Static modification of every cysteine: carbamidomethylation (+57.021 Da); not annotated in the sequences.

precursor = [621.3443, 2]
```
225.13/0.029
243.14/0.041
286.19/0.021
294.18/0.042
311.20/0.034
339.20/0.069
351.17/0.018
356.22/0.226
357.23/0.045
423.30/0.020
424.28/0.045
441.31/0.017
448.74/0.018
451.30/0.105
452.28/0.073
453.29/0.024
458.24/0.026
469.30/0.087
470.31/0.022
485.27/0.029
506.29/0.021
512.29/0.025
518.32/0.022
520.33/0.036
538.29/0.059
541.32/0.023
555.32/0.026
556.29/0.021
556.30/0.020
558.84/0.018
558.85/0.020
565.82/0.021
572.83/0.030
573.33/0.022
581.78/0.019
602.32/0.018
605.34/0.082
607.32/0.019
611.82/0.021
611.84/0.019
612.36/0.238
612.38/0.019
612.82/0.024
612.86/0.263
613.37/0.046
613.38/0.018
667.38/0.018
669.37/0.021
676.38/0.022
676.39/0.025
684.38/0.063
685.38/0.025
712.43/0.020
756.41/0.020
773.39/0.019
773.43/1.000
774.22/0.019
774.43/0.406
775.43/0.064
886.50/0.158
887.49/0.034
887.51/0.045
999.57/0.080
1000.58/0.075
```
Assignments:
b2-H2O 225.13
b2 243.14
b3-NH3 339.20
b3 356.22
b3 iso1 357.23
b4-H2O 451.30
b4 469.30
b4 iso1 470.31
y6 518.32
a5 538.29
y7 605.34
p-H2O^2+ 612.36
y8 676.39
y9-NH3 756.41
y9 773.43
y10 886.50
y10 iso1 887.49
y11 999.57
Candidates:
1. QNIIPASTGAAKA (near certain, 99%)
PTMs: none
Theoretical neutral mass: 1240.6776 Da
Precursor error: -2.8 ppm
Bond coverage: 6 of 12
Measured neutral mass: 1240.674 Da
Peptide ends: one end was not made by the enzyme
Order not shown by the fragments: Q1-N2, T8-A13

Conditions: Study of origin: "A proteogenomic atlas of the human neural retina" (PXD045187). The sample material stems from Homo sapiens. Experimental condition: material: neural retina; clinical group: healthy (no visual impairment). Proteolysis was carried out with chymotrypsin. Which instrument? timsTOF Pro 2. The fragment scans are low resolution (about ±0.5 m/z).